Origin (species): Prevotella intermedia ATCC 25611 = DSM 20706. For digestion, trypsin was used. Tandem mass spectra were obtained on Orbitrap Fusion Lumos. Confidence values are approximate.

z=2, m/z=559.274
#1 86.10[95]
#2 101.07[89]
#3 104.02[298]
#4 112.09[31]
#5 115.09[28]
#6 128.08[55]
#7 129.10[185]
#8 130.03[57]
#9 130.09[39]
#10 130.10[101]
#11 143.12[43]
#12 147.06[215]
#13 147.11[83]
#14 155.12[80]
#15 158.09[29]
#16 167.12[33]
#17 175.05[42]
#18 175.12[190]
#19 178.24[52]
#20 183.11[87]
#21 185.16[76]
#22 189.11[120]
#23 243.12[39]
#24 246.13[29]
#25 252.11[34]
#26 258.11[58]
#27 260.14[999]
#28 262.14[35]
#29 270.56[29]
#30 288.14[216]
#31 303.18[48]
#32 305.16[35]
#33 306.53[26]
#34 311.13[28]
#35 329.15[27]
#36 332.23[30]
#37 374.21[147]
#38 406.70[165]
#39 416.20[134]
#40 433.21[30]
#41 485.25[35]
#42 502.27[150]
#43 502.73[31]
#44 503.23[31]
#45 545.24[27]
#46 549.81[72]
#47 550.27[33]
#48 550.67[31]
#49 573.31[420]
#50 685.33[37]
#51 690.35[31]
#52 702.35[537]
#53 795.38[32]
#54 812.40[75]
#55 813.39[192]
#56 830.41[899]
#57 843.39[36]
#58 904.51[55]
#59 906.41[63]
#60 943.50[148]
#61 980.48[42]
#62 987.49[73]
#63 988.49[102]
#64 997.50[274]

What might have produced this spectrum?
C[Propionamide]LQEAQAQR
Confidence: very likely, 90%

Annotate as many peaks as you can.
86.10 (Imm-L/I), 101.07 (Imm-Q), 112.09 (Imm-R-NH3), 147.06 (a1+), 158.09 (y1-NH3+), 175.12 (y1+), 258.11 (internal QE), 260.14 (a2+), 288.14 (b2+), 303.18 (y2+), 311.13 (internal QEA-H2O), 329.15 (internal QEA), 374.21 (y3+), 406.70 (y7-H2O++), 416.20 (b3+), 485.25 (y4-NH3+), 502.27 (y4+), 545.24 (b4+), 550.27 (parent-H2O++), 573.31 (y5+), 685.33 (y6-NH3+), 702.35 (y6+), 812.40 (y7-H2O+), 813.39 (y7-NH3+), 830.41 (y7+), 943.50 (y8+)

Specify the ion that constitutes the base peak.
Ion: a2+. m/z: 260.14. Corresponds to the first 2 residues (CL), charge 1+, minus CO.

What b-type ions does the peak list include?
b2, b3 and b4.

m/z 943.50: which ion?
m/z 943.50: y8+, the last 8 residues (LQEAQAQR), charge 1+.